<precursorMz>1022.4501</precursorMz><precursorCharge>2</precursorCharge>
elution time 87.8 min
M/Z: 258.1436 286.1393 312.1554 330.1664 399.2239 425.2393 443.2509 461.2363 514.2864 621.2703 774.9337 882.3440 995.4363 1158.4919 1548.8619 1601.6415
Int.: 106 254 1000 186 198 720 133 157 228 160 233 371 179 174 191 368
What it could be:
#1 [Formyl]-SLTIADAGEYLC[Carbamidomethyl]TC[Carbamidomethyl]GQEK [0.35]
#2 other [0.65]
Assigned peaks:
- 258.14: y2-H2O
- 312.16: b3-H2O
- 330.17: b3
- 425.24: b4-H2O
- 443.25: b4
- 461.24: y4
- 514.29: b5
- 621.27: y5
- 882.34: y7
- 995.44: y8
- 1158.49: y9
- 1601.64: y14

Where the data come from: The biological material was derived from Mus musculus. The sample: material: soleus muscle fiber sarcoplasm, laser-microdissected; extract: tryptic digest. Digestion protease: trypsin. The instrument in this experiment was Q Exactive.